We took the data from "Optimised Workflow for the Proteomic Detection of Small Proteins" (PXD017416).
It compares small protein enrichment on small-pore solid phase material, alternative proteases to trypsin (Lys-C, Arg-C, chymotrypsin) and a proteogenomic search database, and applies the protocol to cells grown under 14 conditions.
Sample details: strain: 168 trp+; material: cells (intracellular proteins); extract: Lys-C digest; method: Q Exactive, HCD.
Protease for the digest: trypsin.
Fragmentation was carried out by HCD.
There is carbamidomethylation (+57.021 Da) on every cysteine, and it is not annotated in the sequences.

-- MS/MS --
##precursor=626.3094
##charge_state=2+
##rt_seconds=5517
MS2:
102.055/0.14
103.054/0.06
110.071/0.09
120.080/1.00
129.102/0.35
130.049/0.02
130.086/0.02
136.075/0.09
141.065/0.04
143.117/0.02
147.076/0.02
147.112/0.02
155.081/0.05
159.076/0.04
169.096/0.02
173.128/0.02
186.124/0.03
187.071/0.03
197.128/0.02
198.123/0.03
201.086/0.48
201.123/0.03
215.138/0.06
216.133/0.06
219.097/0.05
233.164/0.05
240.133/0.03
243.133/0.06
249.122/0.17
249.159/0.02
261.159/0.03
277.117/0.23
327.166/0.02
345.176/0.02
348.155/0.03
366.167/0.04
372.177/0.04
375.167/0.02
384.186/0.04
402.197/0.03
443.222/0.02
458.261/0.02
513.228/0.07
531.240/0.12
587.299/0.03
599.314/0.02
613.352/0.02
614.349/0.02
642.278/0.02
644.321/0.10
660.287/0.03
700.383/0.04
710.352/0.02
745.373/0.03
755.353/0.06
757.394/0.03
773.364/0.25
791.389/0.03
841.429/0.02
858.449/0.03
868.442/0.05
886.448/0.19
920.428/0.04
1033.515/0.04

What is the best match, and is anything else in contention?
{"ADSKEIEIFEA": 0.99}

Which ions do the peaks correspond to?
immonium F (120.08), y2-H2O (201.09), b7 (773.36), internal FE (277.12), b8 (886.45), internal FE-CO (249.12), immonium E (102.06), b5 (531.24), b6 (644.32), b5-H2O (513.23), internal EI-CO (215.14), internal SK (216.13), b7-H2O (755.35), internal EI (243.13), b8-H2O (868.44), y2 (219.10), internal IF-CO (233.16), internal EIE (372.18), y3 (366.17), b4-H2O (384.19), a2 (159.08), b9 (1033.52), internal IF (261.16), a8 (858.45), internal SK-H2O (198.12), a7 (745.37), y3-H2O (348.16), b2 (187.07), b4 (402.20), internal SKE (345.18), internal SKEI (458.26), internal SKE-H2O (327.17)

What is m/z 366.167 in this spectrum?
What appears at m/z 366.167 is y3, namely the last 3 residues (FEA), charge 1+.